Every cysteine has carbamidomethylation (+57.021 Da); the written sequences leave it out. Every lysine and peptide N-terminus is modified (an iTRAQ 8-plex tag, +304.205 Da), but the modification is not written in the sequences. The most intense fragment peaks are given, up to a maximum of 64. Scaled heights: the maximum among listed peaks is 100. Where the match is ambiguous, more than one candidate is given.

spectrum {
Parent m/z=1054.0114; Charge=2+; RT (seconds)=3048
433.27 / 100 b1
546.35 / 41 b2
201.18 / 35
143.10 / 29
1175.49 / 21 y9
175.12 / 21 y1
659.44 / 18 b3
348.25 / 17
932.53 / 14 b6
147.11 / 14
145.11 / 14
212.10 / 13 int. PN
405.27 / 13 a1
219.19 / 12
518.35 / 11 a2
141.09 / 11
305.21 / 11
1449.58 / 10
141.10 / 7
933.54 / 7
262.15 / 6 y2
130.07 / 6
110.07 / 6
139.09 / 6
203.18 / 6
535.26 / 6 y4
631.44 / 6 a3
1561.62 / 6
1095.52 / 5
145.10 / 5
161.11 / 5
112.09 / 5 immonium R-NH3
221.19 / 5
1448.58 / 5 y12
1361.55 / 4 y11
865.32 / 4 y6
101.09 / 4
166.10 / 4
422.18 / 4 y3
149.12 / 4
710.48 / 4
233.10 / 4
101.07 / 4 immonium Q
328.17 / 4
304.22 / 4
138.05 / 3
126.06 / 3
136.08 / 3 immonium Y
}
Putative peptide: QLISGEPNVSY(ph)ICSR
Certainty: 98%
Molecular formula: C80[13C]7H144N24[15N]O31PS | Cleavages seen: 10 of 14 | Protein match: Putative glycogen synthase kinase-3 homolog (gskt, P83101) | Species: Drosophila melanogaster

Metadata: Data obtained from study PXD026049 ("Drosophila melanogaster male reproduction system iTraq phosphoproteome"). The sample was taken from Drosophila melanogaster. The study asks how Wolbachia (wMel) infection changes the phosphoproteome of the male reproductive system of Drosophila melanogaster, in relation to spermatogenesis. Male reproductive systems from Wolbachia-infected flies and uninfected (Wolbachia-free) flies were compared in three biological replicates each using iTRAQ labelling and phosphopeptide enrichment. Conditions of this sample: material: male reproductive system (testis, accessory gland, ejaculatory duct, ejaculatory bulb); extract: TiO2 phosphopeptide enrichment; mixed conditions: Wolbachia wMel-infected and uninfected males, 3 replicates each. The proteins underwent trypsin digestion. The instrument in this experiment was Q Exactive HF; ions were fragmented by HCD.